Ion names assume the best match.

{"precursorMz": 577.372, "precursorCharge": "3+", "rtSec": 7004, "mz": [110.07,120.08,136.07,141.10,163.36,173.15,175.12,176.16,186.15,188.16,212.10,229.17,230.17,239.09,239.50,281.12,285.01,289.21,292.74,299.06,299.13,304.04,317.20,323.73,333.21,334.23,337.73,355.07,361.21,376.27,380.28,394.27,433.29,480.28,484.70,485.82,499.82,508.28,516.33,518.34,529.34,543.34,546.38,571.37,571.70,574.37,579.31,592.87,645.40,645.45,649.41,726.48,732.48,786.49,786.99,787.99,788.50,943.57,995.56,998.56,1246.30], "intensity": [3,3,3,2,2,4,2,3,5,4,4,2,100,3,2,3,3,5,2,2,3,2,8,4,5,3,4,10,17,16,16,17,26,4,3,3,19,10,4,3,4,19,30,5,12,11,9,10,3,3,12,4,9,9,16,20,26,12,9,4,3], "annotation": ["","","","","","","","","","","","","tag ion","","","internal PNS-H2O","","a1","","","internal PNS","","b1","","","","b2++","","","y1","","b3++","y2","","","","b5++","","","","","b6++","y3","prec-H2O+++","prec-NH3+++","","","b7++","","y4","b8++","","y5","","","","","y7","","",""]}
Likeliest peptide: (+229.16)-SK(+229.16)LPNSVLGK(+229.16)
Reliability: confident
Other possibilities: none found
PTMs: a TMT 6/10/11-plex tag on the N-terminus, a TMT 6/10/11-plex tag on K2 and a TMT 6/10/11-plex tag on K10; Intensity explained: 56%; Neutral mass: 1729.094 Da; Residues the ladder does not order: P4-N5

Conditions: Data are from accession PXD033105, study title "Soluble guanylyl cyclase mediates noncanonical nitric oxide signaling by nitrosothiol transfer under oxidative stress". Species listed for the study: Mus musculus and Rattus norvegicus. Peptides were produced with trypsin as the protease. The measurements were made on Q Exactive HF.